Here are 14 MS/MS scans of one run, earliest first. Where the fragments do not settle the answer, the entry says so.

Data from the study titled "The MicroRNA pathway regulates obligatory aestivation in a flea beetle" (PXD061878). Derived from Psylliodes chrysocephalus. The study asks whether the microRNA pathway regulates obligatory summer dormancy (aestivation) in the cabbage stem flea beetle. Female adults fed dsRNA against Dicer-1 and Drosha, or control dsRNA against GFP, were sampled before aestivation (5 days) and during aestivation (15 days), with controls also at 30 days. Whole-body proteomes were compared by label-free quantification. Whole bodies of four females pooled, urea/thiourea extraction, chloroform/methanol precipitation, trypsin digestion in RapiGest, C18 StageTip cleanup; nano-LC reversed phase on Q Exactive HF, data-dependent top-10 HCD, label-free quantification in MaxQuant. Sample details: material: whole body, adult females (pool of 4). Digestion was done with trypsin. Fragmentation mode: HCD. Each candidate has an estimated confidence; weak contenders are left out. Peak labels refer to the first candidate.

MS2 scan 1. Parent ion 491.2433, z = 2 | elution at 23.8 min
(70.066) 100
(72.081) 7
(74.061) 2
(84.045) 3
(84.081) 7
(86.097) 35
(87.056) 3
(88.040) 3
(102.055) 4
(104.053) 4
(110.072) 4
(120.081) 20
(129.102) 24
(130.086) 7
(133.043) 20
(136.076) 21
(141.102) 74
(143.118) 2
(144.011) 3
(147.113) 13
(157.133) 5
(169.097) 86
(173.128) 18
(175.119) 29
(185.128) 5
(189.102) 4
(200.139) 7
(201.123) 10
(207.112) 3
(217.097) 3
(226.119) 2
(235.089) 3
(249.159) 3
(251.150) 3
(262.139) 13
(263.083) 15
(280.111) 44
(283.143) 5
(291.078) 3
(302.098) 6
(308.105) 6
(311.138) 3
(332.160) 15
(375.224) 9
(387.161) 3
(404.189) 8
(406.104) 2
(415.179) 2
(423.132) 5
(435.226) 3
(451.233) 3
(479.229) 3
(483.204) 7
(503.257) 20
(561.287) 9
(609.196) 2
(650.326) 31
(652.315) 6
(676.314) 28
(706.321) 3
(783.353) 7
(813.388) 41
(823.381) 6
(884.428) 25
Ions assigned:
mz,ion
70.066,imm P
169.097,b_2
141.102,a_2
813.388,y_6
650.326,y_5
175.119,y_1
884.428,y_7
136.076,imm Y
503.257,y_4
120.081,imm F
332.160,b_3
404.189,y_3
72.081,imm V
283.143,YF-CO internal
479.229,b_4
387.161,y_3-NH3
451.233,a_4
88.040,imm D
87.056,imm N
311.138,YF internal
Call: PAYFVNDR, 0.99
Formula: C45H64N12O13
Monoisotopic mass: 980.4716 Da
Intensity explained: 57%
Bonds covered: 6 of 7
Organism: Psylliodes chrysocephalus
Neutral mass: 980.472 Da
Residues the ladder does not order: N6-D7

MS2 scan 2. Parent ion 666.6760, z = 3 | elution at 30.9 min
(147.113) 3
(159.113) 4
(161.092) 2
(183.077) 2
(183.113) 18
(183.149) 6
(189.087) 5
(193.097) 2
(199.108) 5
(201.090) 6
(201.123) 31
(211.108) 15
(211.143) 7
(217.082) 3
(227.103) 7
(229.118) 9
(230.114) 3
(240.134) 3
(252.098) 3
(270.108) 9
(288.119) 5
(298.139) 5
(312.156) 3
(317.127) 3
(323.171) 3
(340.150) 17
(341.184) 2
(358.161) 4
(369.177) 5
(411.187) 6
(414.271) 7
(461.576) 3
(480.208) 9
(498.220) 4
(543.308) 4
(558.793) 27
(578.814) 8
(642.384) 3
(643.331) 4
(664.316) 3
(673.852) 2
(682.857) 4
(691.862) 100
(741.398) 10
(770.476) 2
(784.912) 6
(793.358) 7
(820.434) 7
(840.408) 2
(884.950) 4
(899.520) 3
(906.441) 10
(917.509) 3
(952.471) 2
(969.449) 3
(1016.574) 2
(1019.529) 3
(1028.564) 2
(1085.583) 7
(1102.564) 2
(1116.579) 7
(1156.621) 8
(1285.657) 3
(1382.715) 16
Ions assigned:
mz,ion
691.862,y_13^2
201.123,a_2
340.150,b_3-H2O
1382.715,y_13
211.108,b_2-H2O
741.398,y_14^2
229.118,b_2
270.108,EAS-H2O internal
578.814,y_11^2
1156.621,y_11
1085.583,y_10
227.103,PE internal
414.271,y_4
211.143,PL internal
820.434,y_16^2
183.149,PL-CO internal
411.187,b_4-H2O
784.912,y_15^2
298.139,PEA internal
288.119,EAS internal
199.108,PE-CO internal
884.950,y_17^2
498.220,b_5-H2O
643.331,y_12^2
358.161,b_3
682.857,y_13-H2O^2
147.113,y_1
1285.657,y_12
642.384,y_6
899.520,y_8
969.449,b_10
770.476,y_7
1028.564,y_9
Call: EVEASVPEAGEEKVEGPLK via the M+1 peak, 0.99
Formula: C86H141N21O33
Monoisotopic mass: 1996.0001 Da
Intensity explained: 69%
Bonds covered: 14 of 18
Organism: Psylliodes chrysocephalus
Neutral mass: 1997.006 Da (M+1 peak)
Residues the ladder does not order: E1-V2, V14-E15, G16-L18

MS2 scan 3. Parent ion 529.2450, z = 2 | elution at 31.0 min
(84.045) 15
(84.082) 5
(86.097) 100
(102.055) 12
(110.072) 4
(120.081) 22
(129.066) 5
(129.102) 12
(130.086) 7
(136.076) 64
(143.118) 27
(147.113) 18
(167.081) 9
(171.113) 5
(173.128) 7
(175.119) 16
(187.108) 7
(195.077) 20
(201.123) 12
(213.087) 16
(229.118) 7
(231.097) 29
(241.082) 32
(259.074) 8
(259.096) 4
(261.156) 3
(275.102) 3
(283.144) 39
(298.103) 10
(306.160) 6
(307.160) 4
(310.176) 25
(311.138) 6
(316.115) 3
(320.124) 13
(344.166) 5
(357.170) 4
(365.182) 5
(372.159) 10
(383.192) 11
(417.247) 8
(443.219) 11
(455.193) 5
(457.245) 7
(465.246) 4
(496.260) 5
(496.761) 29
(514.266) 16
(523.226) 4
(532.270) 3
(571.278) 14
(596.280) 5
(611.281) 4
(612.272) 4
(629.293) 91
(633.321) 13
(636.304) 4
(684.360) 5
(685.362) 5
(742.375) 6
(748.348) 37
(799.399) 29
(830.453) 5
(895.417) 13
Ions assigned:
mz,ion
86.097,imm L/I
629.293,y_5
136.076,imm Y
283.144,FY-CO internal
241.082,b_2-H2O
231.097,a_2
799.399,y_7
143.118,GL-CO internal
310.176,y_2
120.081,imm F
147.113,y_1
514.266,y_4
84.045,imm E-H2O
320.124,N[+0.9840]GF internal
102.055,a_1
201.123,LN[+0.9840]-CO internal
129.102,y_1-H2O
298.103,b_3-H2O
130.086,y_1-NH3
457.245,y_3
229.118,LN[+0.9840] internal
742.375,y_6
311.138,FY internal
84.082,imm K-NH3
171.113,GL internal
496.260,y_4-H2O
612.272,y_5-NH3
316.115,b_3
Call: EEGLN[+0.9840]GFYK, 0.99
Formula: C48H68N10O17
Monoisotopic mass: 1056.4764 Da
Intensity explained: 66%
Bonds covered: 7 of 8
Organism: Psylliodes chrysocephalus
Neutral mass: 1056.475 Da
Residues the ladder does not order: none

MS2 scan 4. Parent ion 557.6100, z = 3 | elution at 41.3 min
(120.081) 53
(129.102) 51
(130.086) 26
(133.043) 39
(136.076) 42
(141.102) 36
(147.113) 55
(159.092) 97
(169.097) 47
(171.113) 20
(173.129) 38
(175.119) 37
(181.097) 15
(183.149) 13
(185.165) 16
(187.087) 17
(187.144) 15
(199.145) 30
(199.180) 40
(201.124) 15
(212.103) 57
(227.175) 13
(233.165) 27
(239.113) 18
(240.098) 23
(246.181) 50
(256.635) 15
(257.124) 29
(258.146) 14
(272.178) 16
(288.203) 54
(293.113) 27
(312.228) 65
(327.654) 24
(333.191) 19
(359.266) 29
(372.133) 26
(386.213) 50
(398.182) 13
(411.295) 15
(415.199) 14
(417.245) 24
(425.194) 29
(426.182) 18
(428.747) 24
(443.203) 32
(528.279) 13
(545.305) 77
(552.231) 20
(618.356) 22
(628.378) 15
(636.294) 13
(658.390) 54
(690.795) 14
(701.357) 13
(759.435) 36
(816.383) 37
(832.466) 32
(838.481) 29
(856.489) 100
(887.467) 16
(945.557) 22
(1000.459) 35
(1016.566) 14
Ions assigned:
mz,ion
856.489,y_7
159.092,imm W
545.305,y_4
288.203,y_2
658.390,y_5
133.043,imm C(cam)
175.119,y_1
759.435,y_6
443.203,b_3
425.194,b_3-H2O
257.124,b_2
838.481,y_7-H2O
372.133,PNC[+57.0215] internal
428.747,y_7^2
417.245,y_3
240.098,b_2-NH3
426.182,b_3-NH3
239.113,b_2-H2O
398.182,WPN internal
528.279,y_4-NH3
636.294,b_5-H2O
Call: QQWPNC[+57.0215]PTIQEIR via the M+1 peak, 0.99
Formula: C72H112N22O22S
Monoisotopic mass: 1668.8042 Da
Intensity explained: 39%
Bonds covered: 9 of 12
Organism: Psylliodes chrysocephalus
Neutral mass: 1669.808 Da (M+1 peak)
Residues the ladder does not order: P4-C6

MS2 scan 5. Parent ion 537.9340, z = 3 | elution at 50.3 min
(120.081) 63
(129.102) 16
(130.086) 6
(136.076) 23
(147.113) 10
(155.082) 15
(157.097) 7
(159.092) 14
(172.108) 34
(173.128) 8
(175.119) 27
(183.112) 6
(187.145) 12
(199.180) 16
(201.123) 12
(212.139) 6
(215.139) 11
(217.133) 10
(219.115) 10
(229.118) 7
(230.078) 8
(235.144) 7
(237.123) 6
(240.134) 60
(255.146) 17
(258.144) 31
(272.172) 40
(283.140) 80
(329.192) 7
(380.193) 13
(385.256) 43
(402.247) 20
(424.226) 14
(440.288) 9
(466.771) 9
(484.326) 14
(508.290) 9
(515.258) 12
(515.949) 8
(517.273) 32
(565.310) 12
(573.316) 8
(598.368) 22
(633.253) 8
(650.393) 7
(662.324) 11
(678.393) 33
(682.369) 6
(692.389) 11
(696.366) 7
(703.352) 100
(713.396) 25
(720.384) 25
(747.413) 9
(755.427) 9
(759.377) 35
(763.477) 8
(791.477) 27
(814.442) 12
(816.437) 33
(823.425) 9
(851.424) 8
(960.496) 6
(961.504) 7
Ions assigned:
mz,ion
120.081,imm F
240.134,b_3-H2O
385.256,y_3
272.172,y_2
258.144,b_3
175.119,y_1
713.396,y_6
136.076,imm Y
598.368,y_5
255.146,y_2-NH3
129.102,a_2
484.326,y_4
814.442,y_7
633.253,b_6-NH3
157.097,b_2
696.366,y_6-NH3
961.504,y_8
Call: VGTYDNFTDNVLPR via the M+1 peak, 0.99
Formula: C71H107N19O24
Monoisotopic mass: 1609.7736 Da
Intensity explained: 35%
Bonds covered: 10 of 13
Organism: Psylliodes chrysocephalus
Neutral mass: 1610.780 Da (M+1 peak)
Residues the ladder does not order: V1-G2, Y4-N6

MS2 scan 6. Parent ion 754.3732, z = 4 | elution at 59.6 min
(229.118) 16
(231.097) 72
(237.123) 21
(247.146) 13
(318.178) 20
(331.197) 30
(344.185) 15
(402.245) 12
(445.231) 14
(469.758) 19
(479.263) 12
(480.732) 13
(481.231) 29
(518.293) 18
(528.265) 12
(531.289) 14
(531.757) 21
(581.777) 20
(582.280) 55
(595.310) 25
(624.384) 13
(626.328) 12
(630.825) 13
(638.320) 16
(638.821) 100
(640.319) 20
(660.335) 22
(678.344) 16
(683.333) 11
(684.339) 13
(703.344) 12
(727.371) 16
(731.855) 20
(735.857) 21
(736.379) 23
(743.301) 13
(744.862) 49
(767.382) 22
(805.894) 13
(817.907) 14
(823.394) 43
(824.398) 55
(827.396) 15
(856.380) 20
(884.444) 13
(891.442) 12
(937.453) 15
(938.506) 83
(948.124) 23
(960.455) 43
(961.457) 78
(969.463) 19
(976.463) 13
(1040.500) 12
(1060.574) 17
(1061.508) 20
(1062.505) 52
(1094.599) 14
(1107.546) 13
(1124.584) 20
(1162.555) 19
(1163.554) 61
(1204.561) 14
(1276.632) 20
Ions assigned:
mz,ion
938.506,y_9
823.394,b_15^2
1124.584,y_10
318.178,y_3
469.758,y_9^2
518.293,y_5
937.453,y_17^2
Call: GINDVEFHLITYGGENQWPSHVTVNGK via the M+3 peak, 0.45; or GINDVEFHLITYGGEN[+0.9840]QWPSHVTVNGK via the M+2 peak, 0.10; or something else, 0.45
The extra dalton could be deamidation or an isotope peak.
Neutral mass: 3013.464 Da (M+3 peak)

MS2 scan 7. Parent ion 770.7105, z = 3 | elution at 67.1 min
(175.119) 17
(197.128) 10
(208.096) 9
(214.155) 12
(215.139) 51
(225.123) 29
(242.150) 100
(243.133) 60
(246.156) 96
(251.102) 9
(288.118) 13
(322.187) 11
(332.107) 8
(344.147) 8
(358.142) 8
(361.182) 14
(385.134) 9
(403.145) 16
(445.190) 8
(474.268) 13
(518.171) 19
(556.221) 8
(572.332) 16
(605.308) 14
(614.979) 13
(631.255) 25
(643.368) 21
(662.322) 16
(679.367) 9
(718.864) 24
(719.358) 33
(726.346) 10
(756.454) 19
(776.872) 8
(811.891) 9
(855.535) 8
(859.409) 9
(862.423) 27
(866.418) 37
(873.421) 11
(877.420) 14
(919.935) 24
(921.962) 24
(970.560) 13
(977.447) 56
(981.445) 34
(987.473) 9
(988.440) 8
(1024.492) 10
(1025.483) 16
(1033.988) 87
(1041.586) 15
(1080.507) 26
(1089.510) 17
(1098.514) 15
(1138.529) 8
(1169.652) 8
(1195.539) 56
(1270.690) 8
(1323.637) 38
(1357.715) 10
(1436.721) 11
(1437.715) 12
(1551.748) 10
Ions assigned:
mz,ion
1323.637,b_12
1080.507,b_10
718.864,b_13^2
175.119,y_1
662.322,b_12^2
1437.715,b_13 M+1
1436.721,b_13
726.346,b_7-NH3
1551.748,b_14
811.891,b_15^2
Call: GNKTDQVYSSRSLDAHPFMR via the M+1 peak, 0.30; or something else, 0.70
Neutral mass: 2309.110 Da (M+1 peak)

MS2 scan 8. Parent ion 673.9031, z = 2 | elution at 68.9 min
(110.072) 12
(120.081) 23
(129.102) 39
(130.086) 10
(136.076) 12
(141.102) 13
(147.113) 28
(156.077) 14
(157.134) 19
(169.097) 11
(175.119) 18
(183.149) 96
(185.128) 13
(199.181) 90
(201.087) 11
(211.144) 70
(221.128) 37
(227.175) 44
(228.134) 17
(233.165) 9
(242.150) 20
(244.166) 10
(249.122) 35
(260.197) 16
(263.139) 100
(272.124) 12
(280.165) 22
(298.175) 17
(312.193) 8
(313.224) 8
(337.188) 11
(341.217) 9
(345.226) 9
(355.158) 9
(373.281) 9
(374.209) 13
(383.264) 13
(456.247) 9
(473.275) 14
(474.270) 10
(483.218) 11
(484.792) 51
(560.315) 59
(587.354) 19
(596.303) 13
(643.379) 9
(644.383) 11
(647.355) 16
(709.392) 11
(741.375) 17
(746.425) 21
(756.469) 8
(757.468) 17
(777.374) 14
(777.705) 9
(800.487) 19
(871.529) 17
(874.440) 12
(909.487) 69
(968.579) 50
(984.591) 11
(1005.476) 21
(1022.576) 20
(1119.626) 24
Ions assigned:
mz,ion
199.181,a_2
909.487,y_7
560.315,y_9^2
227.175,b_2
129.102,y_1-H2O
147.113,y_1
1119.626,y_9
746.425,y_6
1022.576,y_8
647.355,y_5
260.197,y_2
473.275,PLYV internal
374.209,PLY internal
136.076,imm Y
130.086,y_1-NH3
373.281,y_3
Call: LLPLYVNC[+57.0215]LLK via the M+1 peak, 0.99
Formula: C64H108N14O15S
Monoisotopic mass: 1344.7839 Da
Intensity explained: 33%
Bonds covered: 8 of 10
Organism: Psylliodes chrysocephalus
Neutral mass: 1345.792 Da (M+1 peak)
Residues the ladder does not order: N7-C8

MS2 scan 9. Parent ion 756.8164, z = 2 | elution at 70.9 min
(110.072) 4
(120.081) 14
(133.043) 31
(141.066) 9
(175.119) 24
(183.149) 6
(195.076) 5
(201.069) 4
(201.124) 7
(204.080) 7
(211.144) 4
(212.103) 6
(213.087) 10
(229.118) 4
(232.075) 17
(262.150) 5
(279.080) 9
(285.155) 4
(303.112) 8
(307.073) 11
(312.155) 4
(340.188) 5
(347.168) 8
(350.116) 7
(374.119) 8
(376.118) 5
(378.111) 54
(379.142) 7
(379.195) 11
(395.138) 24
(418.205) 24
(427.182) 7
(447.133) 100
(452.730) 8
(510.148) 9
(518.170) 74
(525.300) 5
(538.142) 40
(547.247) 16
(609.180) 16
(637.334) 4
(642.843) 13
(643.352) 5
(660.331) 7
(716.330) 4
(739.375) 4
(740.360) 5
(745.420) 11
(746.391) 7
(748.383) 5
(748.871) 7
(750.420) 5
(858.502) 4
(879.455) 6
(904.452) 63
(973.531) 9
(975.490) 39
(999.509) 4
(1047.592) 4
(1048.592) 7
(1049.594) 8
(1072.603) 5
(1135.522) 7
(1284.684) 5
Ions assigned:
mz,ion
904.452,y_8
378.111,b_3
538.142,b_4
975.490,y_9
133.043,imm C(cam)
418.205,y_4
175.119,y_1
395.138,YAC[+57.0215] internal
232.075,AC[+57.0215] internal
609.180,b_5
547.247,y_5
120.081,imm F
307.073,b_2
379.195,y_7^2
279.080,a_2
510.148,a_4
452.730,y_8^2
347.168,y_3
303.112,AC[+57.0215]A internal
1135.522,y_10
204.080,AC[+57.0215]-CO internal
350.116,a_3
660.331,y_6
379.142,C[+57.0215]AF internal
183.149,PI-CO internal
740.360,y_7-NH3
340.188,PIE internal
739.375,y_7-H2O
211.144,PI internal
Call: C[+39.9949]YAC[+57.0215]AFPIEAGDR, 0.75; or something else, 0.25
Neutral mass: 1511.618 Da

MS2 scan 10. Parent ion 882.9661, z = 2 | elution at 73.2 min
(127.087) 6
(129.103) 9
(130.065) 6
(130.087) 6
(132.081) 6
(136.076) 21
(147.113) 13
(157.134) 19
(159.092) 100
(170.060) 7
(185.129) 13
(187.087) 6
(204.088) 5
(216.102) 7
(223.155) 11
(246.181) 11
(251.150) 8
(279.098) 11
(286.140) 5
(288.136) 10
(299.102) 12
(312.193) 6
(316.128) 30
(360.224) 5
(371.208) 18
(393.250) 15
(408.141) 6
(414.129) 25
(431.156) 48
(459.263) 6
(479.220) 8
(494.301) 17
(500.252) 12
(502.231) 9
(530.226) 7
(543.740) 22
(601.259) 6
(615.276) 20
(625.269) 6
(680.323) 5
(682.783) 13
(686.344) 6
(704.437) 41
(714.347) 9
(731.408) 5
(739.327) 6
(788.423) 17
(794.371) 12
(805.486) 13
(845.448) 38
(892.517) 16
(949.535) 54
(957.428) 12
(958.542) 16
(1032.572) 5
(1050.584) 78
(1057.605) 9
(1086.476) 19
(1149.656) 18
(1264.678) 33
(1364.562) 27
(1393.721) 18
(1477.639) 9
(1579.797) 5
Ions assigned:
mz,ion
159.092,imm W
1050.584,y_10
949.535,y_9
431.156,WED internal
704.437,y_6
1264.678,y_12
316.128,WE internal
615.276,b_5
157.134,a_2
1393.721,y_13
371.208,b_3
1149.656,y_11
494.301,y_4
892.517,y_8
393.250,y_3
185.129,b_2
147.113,y_1
805.486,y_7
500.252,b_4
246.181,y_2
288.136,WE-CO internal
714.347,b_6
129.103,y_1-H2O
530.226,WEDV internal
459.263,PLTF internal
130.087,y_1-NH3
312.193,TPL internal
286.140,STP internal
1579.797,y_14
1032.572,y_10-H2O
Call: AIWEDVTGSTPLTFVK via the M+1 peak, 0.99
Formula: C82H126N18O25
Monoisotopic mass: 1762.9142 Da
Intensity explained: 63%
Bonds covered: 13 of 15
Organism: Psylliodes chrysocephalus
Neutral mass: 1763.918 Da (M+1 peak)
Residues the ladder does not order: A1-I2, P11-L12

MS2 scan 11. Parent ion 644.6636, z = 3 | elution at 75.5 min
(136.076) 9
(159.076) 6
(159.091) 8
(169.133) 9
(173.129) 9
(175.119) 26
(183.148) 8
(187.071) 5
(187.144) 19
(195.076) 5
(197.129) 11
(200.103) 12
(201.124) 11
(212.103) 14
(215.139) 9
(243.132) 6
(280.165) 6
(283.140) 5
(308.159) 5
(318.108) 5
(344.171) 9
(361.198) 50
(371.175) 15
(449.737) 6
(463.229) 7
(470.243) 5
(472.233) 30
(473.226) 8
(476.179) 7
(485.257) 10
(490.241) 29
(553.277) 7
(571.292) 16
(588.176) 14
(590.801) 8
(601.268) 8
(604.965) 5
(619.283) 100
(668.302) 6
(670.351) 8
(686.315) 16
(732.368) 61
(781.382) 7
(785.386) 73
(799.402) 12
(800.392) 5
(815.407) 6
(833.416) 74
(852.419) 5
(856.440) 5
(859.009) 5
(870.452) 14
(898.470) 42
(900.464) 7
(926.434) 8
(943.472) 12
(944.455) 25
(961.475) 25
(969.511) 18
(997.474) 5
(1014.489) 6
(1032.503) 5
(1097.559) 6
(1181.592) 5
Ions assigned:
mz,ion
619.283,y_4
833.416,y_6
785.386,b_7
732.368,y_5
361.198,y_2
898.470,b_8
472.233,y_3-H2O
490.241,y_3
175.119,y_1
961.475,y_7
944.455,y_7-NH3
187.144,TI-CO internal
969.511,b_9
686.315,PLC[+57.0215]TVD internal
571.292,b_5
371.175,PLC[+57.0215] internal
200.103,AQ internal
943.472,y_7-H2O
201.124,TV internal
197.129,b_2
344.171,y_2-NH3
169.133,a_2
215.139,TI internal
173.129,TV-CO internal
159.091,imm W
601.268,y_4-H2O
473.226,TIEE internal
553.277,b_5-H2O
476.179,C[+57.0215]TVD internal
1097.559,b_10
243.132,IE internal
815.407,y_6-H2O
470.243,b_4
1181.592,b_11-NH3
1032.503,y_8
Call: VPLC[+57.0215]TVDLAQTIEEWR via the M+2 peak, 0.98
Formula: C85H136N22O27S
Monoisotopic mass: 1928.9666 Da
Intensity explained: 79%
Bonds covered: 12 of 15
Organism: Psylliodes chrysocephalus
Neutral mass: 1930.969 Da (M+2 peak)
Residues the ladder does not order: V1-P2, L3-C4, V6-D7

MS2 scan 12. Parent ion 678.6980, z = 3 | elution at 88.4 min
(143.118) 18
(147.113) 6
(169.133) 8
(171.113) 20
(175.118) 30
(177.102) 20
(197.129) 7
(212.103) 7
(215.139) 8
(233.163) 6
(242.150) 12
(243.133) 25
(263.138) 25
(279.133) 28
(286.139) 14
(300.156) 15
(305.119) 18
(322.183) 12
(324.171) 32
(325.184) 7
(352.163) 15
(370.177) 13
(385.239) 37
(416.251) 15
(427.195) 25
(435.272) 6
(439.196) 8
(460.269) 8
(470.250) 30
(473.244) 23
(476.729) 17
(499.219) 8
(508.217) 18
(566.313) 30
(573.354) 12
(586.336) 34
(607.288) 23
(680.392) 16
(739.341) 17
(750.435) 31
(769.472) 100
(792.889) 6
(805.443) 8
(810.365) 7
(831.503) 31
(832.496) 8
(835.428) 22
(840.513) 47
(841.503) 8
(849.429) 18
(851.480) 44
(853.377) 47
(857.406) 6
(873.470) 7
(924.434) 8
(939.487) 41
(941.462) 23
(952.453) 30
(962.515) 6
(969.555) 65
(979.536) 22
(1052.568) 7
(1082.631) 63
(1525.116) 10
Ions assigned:
mz,ion
769.472,y_6
969.555,y_8
1082.631,y_9
840.513,y_7
853.377,b_7
385.239,y_6^2
324.171,a_2
952.453,b_8
175.118,y_1
243.133,LE internal
607.288,b_5-H2O
177.102,a_1
508.217,b_4-H2O
739.341,b_6
352.163,b_2
573.354,y_4
460.269,y_3
439.196,b_3
169.133,PV-CO internal
215.139,LE-CO internal
197.129,PV internal
Call: [+57.0215]-FFSSVNNVLEAPVIWVR, 0.60; or something else, 0.40
Neutral mass: 2033.072 Da

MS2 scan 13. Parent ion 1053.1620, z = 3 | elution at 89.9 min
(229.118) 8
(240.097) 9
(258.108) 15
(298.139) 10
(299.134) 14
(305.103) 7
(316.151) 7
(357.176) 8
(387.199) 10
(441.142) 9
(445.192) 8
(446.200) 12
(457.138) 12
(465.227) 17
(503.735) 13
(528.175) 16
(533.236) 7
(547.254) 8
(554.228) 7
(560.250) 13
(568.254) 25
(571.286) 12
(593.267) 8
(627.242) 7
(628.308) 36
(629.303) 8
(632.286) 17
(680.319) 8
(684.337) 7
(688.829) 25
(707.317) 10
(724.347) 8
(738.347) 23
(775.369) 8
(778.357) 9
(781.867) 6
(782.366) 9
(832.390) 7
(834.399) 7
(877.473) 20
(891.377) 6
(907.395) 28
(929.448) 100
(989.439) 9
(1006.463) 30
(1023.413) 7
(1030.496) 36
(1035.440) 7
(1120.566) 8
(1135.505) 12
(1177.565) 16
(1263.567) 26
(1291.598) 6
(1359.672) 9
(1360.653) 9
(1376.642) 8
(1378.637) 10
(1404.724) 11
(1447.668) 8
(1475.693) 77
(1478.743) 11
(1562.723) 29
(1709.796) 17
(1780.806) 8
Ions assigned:
mz,ion
929.448,y_9
1475.693,y_14
628.308,y_6
1030.496,y_10
1006.463,b_9
1562.723,y_15
907.395,b_8
1263.567,b_11
738.347,y_14^2
1709.796,y_16
465.227,y_9^2
1177.565,y_11
258.108,EQ internal
299.134,b_3
560.250,b_5
1135.505,b_10
446.200,PSNF internal
571.286,y_5
387.199,y_3
707.317,b_6
1378.637,y_13
240.097,EQ-H2O internal
989.439,b_9-NH3
778.357,b_7
782.366,y_15^2 M+1
775.369,y_7
229.118,EV internal
547.254,PSNFT internal
1447.668,b_13
357.176,VEQ internal
1376.642,b_12
832.390,y_8
1291.598,y_12
781.867,y_15^2
Call: NPSNFFAEVEQLAFSPSNFTPGFGPSPDR via the M+1 peak, 0.98
Formula: C144H202N36O45
Monoisotopic mass: 3155.4625 Da
Intensity explained: 68%
Bonds covered: 22 of 28
Organism: Psylliodes chrysocephalus
Neutral mass: 3156.464 Da (M+1 peak)
Residues the ladder does not order: N1-S3, N4-F5, P25-S26, P27-R29

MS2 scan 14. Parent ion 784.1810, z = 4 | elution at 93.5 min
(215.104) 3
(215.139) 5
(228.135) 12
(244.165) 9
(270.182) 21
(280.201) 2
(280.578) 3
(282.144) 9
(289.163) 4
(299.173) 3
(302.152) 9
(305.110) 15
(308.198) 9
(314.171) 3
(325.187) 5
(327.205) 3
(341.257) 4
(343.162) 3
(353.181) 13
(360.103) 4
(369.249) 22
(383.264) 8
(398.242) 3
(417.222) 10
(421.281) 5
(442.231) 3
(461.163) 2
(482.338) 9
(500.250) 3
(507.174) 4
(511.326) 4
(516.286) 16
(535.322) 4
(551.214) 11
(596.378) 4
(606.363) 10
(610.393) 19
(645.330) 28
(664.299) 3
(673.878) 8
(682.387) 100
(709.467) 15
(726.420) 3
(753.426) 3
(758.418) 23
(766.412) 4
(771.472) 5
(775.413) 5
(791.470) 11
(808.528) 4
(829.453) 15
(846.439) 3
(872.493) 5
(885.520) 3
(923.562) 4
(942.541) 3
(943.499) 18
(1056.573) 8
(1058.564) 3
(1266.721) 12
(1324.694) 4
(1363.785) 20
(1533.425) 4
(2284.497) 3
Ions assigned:
mz,ion
682.387,y_12^2
645.330,y_5
758.418,y_6
369.249,b_4
270.182,b_3
1363.785,y_12
610.393,b_7
943.499,y_8
516.286,y_4
709.467,b_8
829.453,y_7
1266.721,y_11
228.135,VQ internal
606.363,PPILNA internal
417.222,y_3
308.198,LPP internal
482.338,b_5
1056.573,y_9
673.878,y_12-NH3^2
383.264,VAVI internal
421.281,LPPI internal
535.322,PPILN internal
923.562,b_10
507.174,FDDE internal
341.257,a_4
360.103,DDE internal
289.163,y_2
808.528,b_9
343.162,DVQ internal
215.104,VD internal
299.173,LNA internal
327.205,GAVV internal
314.171,VVD internal
442.231,VDVQ internal
Call: VVAVIGAVVDVQFDDELPPILNALEVQNR via the M+1 peak, 0.99
Formula: C141H230N36O44
Monoisotopic mass: 3131.6867 Da
Intensity explained: 73%
Bonds covered: 17 of 28
Organism: Psylliodes chrysocephalus
Neutral mass: 3132.695 Da (M+1 peak)
Residues the ladder does not order: V1-A3, G6-A7, V11-L17, P19-I20, N28-R29